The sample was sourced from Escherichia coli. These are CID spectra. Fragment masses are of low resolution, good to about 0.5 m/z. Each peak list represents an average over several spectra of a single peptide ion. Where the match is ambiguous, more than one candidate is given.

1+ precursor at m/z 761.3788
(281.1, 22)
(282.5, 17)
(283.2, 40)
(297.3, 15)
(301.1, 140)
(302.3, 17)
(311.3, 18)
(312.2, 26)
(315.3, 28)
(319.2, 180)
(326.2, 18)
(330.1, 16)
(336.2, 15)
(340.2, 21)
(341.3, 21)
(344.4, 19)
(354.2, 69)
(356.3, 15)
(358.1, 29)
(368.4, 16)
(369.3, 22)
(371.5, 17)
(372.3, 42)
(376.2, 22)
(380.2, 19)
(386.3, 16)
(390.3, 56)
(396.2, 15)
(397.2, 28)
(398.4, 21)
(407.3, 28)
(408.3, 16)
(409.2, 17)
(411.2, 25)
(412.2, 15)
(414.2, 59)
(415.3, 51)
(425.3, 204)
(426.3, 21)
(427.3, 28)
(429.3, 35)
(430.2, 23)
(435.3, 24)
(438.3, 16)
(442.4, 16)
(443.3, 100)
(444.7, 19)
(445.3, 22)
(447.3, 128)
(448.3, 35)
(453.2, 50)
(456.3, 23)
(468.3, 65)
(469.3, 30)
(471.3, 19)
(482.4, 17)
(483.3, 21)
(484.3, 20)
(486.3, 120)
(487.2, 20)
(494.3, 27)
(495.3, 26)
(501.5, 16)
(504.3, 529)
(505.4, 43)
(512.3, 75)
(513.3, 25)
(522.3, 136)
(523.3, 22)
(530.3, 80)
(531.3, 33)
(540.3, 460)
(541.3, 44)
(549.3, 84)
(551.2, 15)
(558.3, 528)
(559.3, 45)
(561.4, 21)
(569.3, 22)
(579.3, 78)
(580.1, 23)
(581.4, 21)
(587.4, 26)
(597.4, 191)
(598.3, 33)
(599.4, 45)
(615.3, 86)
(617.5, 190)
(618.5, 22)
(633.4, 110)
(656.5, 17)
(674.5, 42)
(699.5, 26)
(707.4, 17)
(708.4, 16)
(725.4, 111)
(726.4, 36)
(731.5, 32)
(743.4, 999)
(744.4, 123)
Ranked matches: {"SGIGGADGK": 0.99}
Modified residues: none
Molecular formula: C30H52N10O13
Monoisotopic mass: 760.3715 Da
From protein: Lactaldehyde dehydrogenase (aldA, P25553)
Matched peaks:
y3	319.2
b6-H2O	425.3
b6-H2O 13C	426.3
b6	443.3
y5	447.3
y5 13C	448.3
y6-H2O	486.3
y6-H2O 13C	487.2
y6	504.3
y6 13C	505.4
a7	530.3
b7-H2O	540.3
b7-H2O 13C	541.3
b7	558.3
b7 13C	559.3
b8-H2O	597.4
b8-H2O 13C	598.3
b8	615.3
y7	617.5
y7 13C	618.5
precursor-H2O	743.4